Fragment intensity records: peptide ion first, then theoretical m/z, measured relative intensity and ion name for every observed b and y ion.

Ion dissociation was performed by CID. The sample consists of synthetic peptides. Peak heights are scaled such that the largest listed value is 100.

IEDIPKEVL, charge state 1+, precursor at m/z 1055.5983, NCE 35
358.1609 1 b3
360.2129 1 y3
471.2449 1 b4
488.3079 2 y4
568.2977 2 b5
585.3607 100 y5
696.3926 8 b6
698.4447 23 y6
813.4716 11 y7
825.4352 34 b7
924.5037 96 b8
942.5142 3 y8

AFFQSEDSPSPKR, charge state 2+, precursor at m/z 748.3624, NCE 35
219.1128 4 b2
303.2139 1 y2
336.1954 1 y6^2
366.1812 6 b3
393.7089 1 y7^2
400.2667 16 y3
458.2302 1 y8^2
487.2987 5 y4
494.2398 6 b4
501.7462 3 y9^2
565.7755 10 y10^2
581.2719 5 b5
584.3515 49 y5
639.3097 94 y11^2
661.3066 1 b12^2
671.3835 100 y6
710.3144 6 b6
712.8439 13 y12^2
786.4105 30 y7
825.3414 23 b7
912.3734 8 b8
915.4531 25 y8
1002.4850 70 y9
1009.4261 1 b9
1096.4581 7 b10
1130.5437 17 y10
1193.5110 1 b11
1277.6121 11 y11
1321.6060 7 b12

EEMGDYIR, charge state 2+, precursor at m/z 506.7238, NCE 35
175.1190 31 y1
259.0925 7 b2
288.2030 47 y2
377.6812 100 y6^2
390.1329 2 b3
442.2025 1 y7^2
447.1544 1 b4
451.2664 83 y3
562.1813 1 b5
566.2933 22 y4
623.3148 79 y5
725.2447 1 b6
754.3552 27 y6
838.3287 1 b7
883.3978 1 y7

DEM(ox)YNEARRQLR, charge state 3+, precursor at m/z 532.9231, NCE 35
175.1190 11 y1
245.0768 32 b2
286.6850 7 y4^2
288.2030 5 y2
364.7355 2 y5^2
392.1122 16 b3
400.2541 100 y6^2
416.2616 11 y3
464.7754 14 y7^2
555.1755 6 b4
572.3627 3 y4
591.2538 4 b9^2
603.3286 41 y9^2
655.2831 6 b10^2
669.2184 13 b5
676.8463 27 y10^2
711.8251 40 b11^2
728.4638 1 y5
741.3676 1 y11^2
798.2610 6 b6
799.5009 2 y6
869.2982 1 b7
1025.3993 1 b8
1042.5864 1 y8